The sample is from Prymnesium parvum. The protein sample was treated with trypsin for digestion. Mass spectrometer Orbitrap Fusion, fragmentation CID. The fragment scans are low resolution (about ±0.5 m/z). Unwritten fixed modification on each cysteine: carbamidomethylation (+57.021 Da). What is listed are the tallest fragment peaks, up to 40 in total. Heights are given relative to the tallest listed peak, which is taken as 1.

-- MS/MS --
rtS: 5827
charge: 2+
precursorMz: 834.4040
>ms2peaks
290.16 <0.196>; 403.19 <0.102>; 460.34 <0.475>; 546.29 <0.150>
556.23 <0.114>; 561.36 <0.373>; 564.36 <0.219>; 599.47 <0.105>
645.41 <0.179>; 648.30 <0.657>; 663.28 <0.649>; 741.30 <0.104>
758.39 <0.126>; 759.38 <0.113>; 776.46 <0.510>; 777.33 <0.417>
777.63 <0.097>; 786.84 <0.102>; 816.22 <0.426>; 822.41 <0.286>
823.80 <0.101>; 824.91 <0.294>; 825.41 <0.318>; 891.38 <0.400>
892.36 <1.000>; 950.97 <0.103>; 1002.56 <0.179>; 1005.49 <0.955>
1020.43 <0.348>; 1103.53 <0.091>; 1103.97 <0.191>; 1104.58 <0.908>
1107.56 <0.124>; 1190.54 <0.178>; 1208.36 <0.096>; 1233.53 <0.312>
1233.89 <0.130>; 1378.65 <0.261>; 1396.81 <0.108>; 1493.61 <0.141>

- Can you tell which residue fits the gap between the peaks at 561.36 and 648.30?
  Observed 86.94, residue mass 87.03, matched to serine (S).

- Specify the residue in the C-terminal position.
  Arginine, R.

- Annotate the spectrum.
  290.16 y(2), 403.19 y(3), 460.34 y(4), 546.29 b(5)-H2O, 561.36 y(5), 564.36 b(5), 645.41 b(6)-H2O, 648.30 y(6), 663.28 b(6), 758.39 b(7)-H2O, 776.46 b(7), 777.33 y(7), 825.41 precursor-H2O++, 891.38 b(8), 892.36 y(8), 1002.56 b(9)-H2O, 1005.49 y(9), 1020.43 b(9), 1104.58 y(10), 1107.56 b(10), 1190.54 b(11)-H2O, 1233.53 y(11), 1378.65 b(13), 1396.81 y(12), 1493.61 b(14)

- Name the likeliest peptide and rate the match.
  * TGIYEVLDESTGIDR - confident, 99%

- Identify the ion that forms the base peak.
  The signal at m/z 892.36 is annotated y(8): the last 8 residues (DESTGIDR), charge 1+.

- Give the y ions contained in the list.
  y2, y3, y4, y5, y6, y7, y8, y9, y10, y11 and y12.

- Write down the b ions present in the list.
  b5, b6, b7, b8, b9, b10, b13 and b14.